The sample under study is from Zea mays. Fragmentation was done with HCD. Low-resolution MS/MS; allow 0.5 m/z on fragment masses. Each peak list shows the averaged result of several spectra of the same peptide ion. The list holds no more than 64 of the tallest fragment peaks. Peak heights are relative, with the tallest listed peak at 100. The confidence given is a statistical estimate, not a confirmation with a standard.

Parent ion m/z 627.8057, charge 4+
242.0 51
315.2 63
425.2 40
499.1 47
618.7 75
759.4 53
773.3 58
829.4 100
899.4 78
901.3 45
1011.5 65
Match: HHPGSIEAAAIM(ox)EHILEGSSFMK
Reliability: 55%
Alternatives: HHPGSIEAAAIMEHILEGSSFM(ox)K - 5%; something unlisted - 40%
The site of the modification is ambiguous.
Explained peaks (first sequence):
242.0 51 unassigned
315.2 63 b6 2+
425.2 40 y3
499.1 47 unassigned
618.7 75 b17 3+
759.4 53 unassigned
773.3 58 unassigned
829.4 100 b8
899.4 78 unassigned
901.3 45 unassigned
1011.5 65 y9